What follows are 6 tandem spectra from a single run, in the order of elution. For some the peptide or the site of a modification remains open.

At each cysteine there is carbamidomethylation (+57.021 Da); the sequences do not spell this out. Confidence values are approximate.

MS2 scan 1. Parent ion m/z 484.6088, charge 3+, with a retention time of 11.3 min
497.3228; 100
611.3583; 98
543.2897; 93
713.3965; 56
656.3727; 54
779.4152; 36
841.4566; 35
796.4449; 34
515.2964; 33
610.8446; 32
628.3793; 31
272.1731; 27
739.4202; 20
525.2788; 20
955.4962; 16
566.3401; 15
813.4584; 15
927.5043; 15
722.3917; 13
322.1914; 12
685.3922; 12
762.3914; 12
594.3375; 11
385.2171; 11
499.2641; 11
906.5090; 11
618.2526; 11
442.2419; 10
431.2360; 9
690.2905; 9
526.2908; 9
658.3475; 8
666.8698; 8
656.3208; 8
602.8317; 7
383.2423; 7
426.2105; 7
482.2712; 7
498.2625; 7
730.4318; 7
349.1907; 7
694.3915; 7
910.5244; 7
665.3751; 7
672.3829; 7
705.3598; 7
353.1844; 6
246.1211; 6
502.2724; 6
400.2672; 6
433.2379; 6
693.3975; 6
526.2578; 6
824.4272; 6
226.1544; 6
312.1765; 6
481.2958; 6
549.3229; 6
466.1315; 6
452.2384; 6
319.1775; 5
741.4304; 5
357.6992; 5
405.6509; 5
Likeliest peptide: RLDGTIGQNPKPR
Confidence: 99%
Could also be: none found
Interpreted peaks:
y2+	272.1731
y3+	400.2672
y4+	497.3228
y5+	611.3583
y6+	739.4202
y7+	796.4449
b3+	385.2171
b4+	442.2419
b5+	543.2897
b6+	656.3727
b7+	713.3965
b8+	841.4566
b9+	955.4962
y3-NH3+	383.2423
y5-NH3+	594.3375
y6-NH3+	722.3917
y7-NH3+	779.4152
b5-H2O+	525.2788
b5-NH3+	526.2578
b8-NH3+	824.4272
a5+	515.2964
a6+	628.3793
a8+	813.4584
a9+	927.5043
internal-PK	226.1544

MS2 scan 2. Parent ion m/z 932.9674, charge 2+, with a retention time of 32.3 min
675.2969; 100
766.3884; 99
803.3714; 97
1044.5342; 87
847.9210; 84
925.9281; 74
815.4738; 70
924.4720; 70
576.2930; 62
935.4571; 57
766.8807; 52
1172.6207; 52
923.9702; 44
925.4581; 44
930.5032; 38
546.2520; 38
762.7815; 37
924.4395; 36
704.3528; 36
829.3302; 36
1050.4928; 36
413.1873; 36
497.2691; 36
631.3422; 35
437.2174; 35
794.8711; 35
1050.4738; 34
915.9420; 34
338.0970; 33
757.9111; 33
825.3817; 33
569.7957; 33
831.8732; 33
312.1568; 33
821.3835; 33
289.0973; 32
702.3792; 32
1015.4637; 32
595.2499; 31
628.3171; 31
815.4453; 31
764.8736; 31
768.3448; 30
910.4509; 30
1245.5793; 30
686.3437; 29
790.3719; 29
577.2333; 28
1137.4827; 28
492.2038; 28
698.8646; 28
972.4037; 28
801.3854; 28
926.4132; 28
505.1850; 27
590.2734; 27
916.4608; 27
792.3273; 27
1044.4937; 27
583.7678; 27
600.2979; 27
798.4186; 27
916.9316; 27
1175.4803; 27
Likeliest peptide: AVYETEKNDLANEQIK
Confidence: 65%
Could also be: AVYETEKNDLANEQLK (30%)
The sequence fits with Ile and with Leu.
Interpreted peaks (top candidate):
y5+	631.3422
y6+	702.3792
y7+	815.4738
y8+	930.5032
y9+	1044.5342
y10+	1172.6207
y13++	766.3884
y14++	847.9210
b8+	935.4571
b9+	1050.4738
b14++	803.3714
b5-H2O+	546.2520
b6-H2O+	675.2969
b14-NH3++	794.8711
parent-H2O++	923.9702
parent-NH3++	924.4395
parent-H2O++ 13C	924.4720

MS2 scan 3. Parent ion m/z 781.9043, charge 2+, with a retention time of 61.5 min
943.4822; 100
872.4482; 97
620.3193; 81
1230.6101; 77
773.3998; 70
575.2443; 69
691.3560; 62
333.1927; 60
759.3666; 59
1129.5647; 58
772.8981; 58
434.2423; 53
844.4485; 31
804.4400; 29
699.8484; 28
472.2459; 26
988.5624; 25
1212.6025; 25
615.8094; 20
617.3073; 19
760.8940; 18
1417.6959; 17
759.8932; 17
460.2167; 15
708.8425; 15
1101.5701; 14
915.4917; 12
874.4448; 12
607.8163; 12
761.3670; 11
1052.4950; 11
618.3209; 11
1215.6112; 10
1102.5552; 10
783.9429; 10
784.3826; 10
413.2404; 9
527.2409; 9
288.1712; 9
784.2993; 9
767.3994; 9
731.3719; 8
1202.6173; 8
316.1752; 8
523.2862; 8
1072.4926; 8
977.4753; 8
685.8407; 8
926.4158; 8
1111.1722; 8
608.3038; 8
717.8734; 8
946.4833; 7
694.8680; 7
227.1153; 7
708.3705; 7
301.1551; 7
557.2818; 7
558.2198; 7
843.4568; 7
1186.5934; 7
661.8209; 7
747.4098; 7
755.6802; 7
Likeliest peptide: SRSEDALIAWTWK
Confidence: 99%
Could also be: none found
Interpreted peaks:
y2+	333.1927
y3+	434.2423
y4+	620.3193
y5+	691.3560
y6+	804.4400
y8+	988.5624
b4+	460.2167
b5+	575.2443
b7+	759.3666
b8+	872.4482
b9+	943.4822
b9++	472.2459
b10+	1129.5647
b11+	1230.6101
b11++	615.8094
b12++	708.8425
y10-NH3+	1215.6112
y10-H2O++	607.8163
y10-NH3++	608.3038
b2-NH3+	227.1153
b5-NH3+	558.2198
b11-H2O+	1212.6025
b12-H2O++	699.8484
a7+	731.3719
a8+	844.4485
a9+	915.4917
a10+	1101.5701
a11+	1202.6173
parent-H2O++	772.8981
internal-DALI	413.2404
parent-H2O++ 13C	773.3998

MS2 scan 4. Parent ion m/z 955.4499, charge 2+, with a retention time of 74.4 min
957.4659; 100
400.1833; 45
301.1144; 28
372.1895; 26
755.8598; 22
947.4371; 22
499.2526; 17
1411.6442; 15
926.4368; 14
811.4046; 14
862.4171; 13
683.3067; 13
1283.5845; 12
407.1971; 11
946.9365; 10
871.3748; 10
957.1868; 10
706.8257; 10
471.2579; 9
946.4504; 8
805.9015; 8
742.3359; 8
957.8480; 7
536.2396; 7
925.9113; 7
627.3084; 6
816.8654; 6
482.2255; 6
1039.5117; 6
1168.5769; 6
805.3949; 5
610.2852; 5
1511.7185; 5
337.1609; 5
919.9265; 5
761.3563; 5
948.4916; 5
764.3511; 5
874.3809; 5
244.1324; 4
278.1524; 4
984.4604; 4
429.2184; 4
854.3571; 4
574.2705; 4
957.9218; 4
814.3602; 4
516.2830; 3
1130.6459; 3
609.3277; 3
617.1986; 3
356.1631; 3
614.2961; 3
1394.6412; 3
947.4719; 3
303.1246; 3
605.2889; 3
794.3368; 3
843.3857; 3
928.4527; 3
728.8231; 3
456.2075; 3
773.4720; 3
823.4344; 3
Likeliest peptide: ADNVVQDEIDKFEEMK
Confidence: 99%
Could also be: none found
Interpreted peaks:
y2+	278.1524
y3+	407.1971
y4+	536.2396
y5+	683.3067
y6+	811.4046
y7+	926.4368
y8+	1039.5117
y10+	1283.5845
y11+	1411.6442
y12++	755.8598
y13++	805.3949
y14++	862.4171
y15++	919.9265
b3+	301.1144
b4+	400.1833
b5+	499.2526
b6+	627.3084
b7+	742.3359
b8+	871.3748
b9+	984.4604
b11++	614.2961
b14++	816.8654
b5-NH3+	482.2255
b6-NH3+	610.2852
b8-NH3+	854.3571
b11-H2O++	605.2889
a4+	372.1895
a5+	471.2579
a8+	843.3857
parent-H2O++	946.4504
parent-NH3++	946.9365
y13++ 13C	805.9015
parent-NH3++ 13C	947.4371

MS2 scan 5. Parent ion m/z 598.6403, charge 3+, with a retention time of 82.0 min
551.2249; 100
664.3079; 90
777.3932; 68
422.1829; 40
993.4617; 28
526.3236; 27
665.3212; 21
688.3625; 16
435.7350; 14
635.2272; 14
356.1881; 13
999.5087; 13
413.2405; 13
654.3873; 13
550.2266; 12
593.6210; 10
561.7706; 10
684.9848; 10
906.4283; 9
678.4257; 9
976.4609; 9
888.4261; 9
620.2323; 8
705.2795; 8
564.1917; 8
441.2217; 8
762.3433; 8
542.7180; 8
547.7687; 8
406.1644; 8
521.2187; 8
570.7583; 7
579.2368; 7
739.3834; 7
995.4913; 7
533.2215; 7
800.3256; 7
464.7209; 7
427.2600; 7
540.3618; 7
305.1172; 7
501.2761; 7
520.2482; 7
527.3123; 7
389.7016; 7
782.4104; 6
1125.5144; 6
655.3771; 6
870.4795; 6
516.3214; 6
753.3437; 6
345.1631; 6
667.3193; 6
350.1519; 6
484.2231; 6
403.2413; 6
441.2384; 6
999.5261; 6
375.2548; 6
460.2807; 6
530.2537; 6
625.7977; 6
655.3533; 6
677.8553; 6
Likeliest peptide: IVEALQFSELLESCR
Confidence: 99%
Could also be: none found
Interpreted peaks:
y3+	422.1829
y4+	551.2249
y5+	664.3079
y6+	777.3932
y7+	906.4283
y8+	993.4617
b4+	413.2405
b5+	526.3236
b6+	654.3873
y7-H2O+	888.4261
y9-H2O++	561.7706
y10-H2O++	625.7977
b8-H2O+	870.4795
b9-H2O+	999.5087

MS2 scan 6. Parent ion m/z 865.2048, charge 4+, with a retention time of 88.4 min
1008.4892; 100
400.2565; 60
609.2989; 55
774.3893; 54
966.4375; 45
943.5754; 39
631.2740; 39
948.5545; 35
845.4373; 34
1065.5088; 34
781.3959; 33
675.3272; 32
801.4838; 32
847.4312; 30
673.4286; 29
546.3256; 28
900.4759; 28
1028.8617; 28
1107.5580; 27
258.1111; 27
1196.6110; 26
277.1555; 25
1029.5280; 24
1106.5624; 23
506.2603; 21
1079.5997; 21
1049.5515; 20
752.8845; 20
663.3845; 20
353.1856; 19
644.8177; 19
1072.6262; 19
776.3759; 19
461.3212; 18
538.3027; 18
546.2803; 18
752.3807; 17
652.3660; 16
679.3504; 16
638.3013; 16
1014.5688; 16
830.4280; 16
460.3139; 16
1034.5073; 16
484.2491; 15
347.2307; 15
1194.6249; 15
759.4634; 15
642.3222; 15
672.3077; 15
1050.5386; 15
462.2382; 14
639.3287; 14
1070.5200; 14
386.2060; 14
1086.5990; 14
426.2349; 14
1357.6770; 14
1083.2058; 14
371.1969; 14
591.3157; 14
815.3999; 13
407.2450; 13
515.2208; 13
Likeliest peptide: VLYLGAANGTTVSHVSDIVGPEGLVYAVEFSHR
Confidence: 90%
Could also be: none found
Interpreted peaks:
y4+	546.2803
y5+	675.3272
y6+	774.3893
y7+	845.4373
y8+	1008.4892
y9+	1107.5580
y11++	639.3287
y13++	752.3807
y15++	830.4280
b5+	546.3256
y13++ 13C	752.8845

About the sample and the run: The sample under study is from Adineta vaga. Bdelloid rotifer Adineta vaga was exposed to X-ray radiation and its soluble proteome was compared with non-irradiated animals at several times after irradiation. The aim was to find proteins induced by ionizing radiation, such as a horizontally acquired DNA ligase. Conditions of this sample: material: whole animal soluble protein extract. The proteins had been digested by trypsin. The spectra were recorded on timsTOF Pro.